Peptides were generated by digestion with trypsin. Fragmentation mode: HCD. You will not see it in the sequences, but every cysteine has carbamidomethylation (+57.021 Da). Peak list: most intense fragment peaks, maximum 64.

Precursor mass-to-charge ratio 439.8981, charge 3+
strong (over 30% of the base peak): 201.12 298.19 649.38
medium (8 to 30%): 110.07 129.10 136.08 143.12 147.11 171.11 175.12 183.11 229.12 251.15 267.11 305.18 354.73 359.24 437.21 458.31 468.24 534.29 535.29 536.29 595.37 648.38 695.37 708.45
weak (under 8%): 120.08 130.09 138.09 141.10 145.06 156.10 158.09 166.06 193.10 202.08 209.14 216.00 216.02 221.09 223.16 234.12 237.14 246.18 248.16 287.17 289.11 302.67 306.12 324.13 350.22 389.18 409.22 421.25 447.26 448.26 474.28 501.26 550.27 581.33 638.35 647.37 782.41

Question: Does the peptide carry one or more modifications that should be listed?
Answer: No modification to report.

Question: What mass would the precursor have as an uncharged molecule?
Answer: The calculation (m/z − 1.00728) × 3 returns 1316.672 Da.

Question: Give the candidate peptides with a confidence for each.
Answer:
1. HEGLVSGGLYGTK - 99%

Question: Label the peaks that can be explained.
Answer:
immonium H	110.07
b4	437.21
y1-H2O	129.10
y1	147.11
y3	305.18
b2	267.11
y4	468.24
immonium Y	136.08
y7	695.37
a4	409.22
b3	324.13
y1-NH3	130.09
y8	782.41
internal SGG	202.08
b3-H2O	306.12
y6	638.35
y3-H2O	287.17
y5	581.33
y2	248.16
Likely also present: AVLHVALR (2+), giving b2 171.11, y1 175.12, y3 359.24, b4 421.25, y4 458.31, y5 595.37, y6 708.45